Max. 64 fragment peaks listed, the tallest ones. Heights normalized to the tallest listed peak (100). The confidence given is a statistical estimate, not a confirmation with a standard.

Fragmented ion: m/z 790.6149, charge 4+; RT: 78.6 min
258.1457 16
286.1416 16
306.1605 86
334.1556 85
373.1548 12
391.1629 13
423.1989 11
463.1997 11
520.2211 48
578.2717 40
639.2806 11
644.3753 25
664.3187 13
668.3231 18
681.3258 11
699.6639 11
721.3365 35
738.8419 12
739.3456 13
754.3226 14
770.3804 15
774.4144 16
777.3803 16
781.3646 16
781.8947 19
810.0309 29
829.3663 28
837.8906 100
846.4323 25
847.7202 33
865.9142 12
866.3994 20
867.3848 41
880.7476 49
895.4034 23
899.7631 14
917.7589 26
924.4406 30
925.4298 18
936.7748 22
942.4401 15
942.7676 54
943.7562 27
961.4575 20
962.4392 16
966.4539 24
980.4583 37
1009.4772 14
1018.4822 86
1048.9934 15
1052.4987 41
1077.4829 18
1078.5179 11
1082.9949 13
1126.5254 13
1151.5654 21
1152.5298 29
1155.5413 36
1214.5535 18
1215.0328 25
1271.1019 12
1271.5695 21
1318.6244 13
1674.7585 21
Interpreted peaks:
  258.1457 int(E(cam)V-CO)
  286.1416 int(E(cam)V)
  306.1605 a2
  334.1556 b2
  373.1548 int(WE(cam))
  423.1989 int(HGID)
  520.2211 b3
  578.2717 y10(2+)
  644.3753 y5
  699.6639 y19(3+)
  738.8419 y13(2+)
  739.3456 y13(2+) 13C
  810.0309 y22(3+)
  837.8906 y15(2+)
  846.4323 y7
  847.7202 y23(3+)
  880.7476 y24(3+)
  895.4034 y16(2+)
  942.7676 y25(3+)
  961.4575 y8
  980.4583 y18(2+)
  1018.4822 y9
  1048.9934 y19(2+)
  1155.5413 y10
  1214.5535 y22(2+)
  1674.7585 y15
Plausible peptides:
#1 FWE(cam)VISDEHGIDPTGTYHGDSDLQLDR (confidence 0.50)
#2 FWEVISDEH(cam)GIDPTGTYHGDSDLQLDR (confidence 0.10)
#3 FWEVISDE(cam)HGIDPTGTYHGDSDLQLDR (confidence 0.10)
The doubt is over which residue is modified.
Observed mass: 3158.430 Da

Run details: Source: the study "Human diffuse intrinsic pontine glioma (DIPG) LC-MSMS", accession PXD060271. The sample analysed here came from Homo sapiens. The protease here was trypsin. Mass spectrometer: Q Exactive HF. Fragmentation method: HCD.